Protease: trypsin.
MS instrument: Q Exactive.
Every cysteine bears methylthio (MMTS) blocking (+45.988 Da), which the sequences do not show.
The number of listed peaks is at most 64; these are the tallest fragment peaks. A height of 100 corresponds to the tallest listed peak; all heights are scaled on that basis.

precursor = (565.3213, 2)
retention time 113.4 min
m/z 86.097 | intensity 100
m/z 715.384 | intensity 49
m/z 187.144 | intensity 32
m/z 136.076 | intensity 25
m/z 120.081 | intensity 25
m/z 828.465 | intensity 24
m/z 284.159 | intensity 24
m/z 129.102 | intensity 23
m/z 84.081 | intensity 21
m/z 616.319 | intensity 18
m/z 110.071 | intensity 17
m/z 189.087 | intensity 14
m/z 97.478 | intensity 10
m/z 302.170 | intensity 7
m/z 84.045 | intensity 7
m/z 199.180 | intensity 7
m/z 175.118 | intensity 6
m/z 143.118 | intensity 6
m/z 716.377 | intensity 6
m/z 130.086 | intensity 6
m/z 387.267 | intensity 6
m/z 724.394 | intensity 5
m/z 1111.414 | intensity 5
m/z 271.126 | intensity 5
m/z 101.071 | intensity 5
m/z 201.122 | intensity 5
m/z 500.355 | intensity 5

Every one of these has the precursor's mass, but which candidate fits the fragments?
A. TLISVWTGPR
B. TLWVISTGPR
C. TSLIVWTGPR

The peptide is TSLIVWTGPR (C).

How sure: 99%
Peak identities: Imm-L/I (86.097) | y(1) (175.118) | b(2) (189.087) | internal SL (201.122) | b(3)-H2O (284.159) | b(3) (302.170) | y(5) (616.319) | y(6) (715.384) | y(7) (828.465)